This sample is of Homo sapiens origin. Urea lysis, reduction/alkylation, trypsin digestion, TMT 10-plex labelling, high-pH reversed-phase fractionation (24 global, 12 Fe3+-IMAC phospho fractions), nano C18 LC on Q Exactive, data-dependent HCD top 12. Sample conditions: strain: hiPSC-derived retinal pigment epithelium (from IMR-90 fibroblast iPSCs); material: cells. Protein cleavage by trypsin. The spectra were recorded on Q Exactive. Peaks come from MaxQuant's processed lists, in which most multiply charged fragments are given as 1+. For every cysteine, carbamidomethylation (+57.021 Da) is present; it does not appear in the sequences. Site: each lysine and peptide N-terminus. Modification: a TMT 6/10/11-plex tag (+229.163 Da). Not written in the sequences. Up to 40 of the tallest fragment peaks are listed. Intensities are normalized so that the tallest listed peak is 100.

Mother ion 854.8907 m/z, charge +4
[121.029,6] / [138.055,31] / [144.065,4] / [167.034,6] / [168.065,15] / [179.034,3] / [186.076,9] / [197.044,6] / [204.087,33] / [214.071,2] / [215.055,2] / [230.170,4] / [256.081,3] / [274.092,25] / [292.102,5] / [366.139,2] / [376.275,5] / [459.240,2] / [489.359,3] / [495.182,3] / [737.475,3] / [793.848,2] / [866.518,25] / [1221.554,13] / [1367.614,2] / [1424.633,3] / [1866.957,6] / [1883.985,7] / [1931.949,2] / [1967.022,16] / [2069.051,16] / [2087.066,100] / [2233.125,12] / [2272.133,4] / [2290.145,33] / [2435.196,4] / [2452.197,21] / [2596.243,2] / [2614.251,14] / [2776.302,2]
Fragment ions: 376.275 is y1 +K, 489.359 is y2 +L, 737.475 is y4 +TF, 866.518 is y5 +E, 459.240 is b2 +ND, 138.055 is HexNAc fragment, 144.065 is HexNAc fragment, 168.065 is HexNAc-2H2O, 186.076 is HexNAc-H2O, 204.087 is HexNAc, 274.092 is NeuAc-H2O, 292.102 is NeuAc, 366.139 is HexHexNAc, 1883.985 is Y0, 2087.066 is Y1, 2233.125 is Y1+Fuc, 2290.145 is Y2, 2452.197 is Y3, 2614.251 is Y4, 2776.302 is Y5, 230.170 is intact tag
Peptide: NDRN(HexNAc3Hex3Fuc1NeuAc1)SSDETFLK [strong]
Elemental formula: C133[13C]8H228N24[15N]2O70; Theoretical neutral mass: 3415.5290 Da; Mass error: +1.4 ppm; Share of listed intensity explained: 78%; Bond coverage: 5 of 11; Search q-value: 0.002; Protein match: Transmembrane glycoprotein NMB (GPNMB, Q14956); Protein's organism: Homo sapiens; Order not shown by the fragments: N1-D2, R3-D7, T9-F10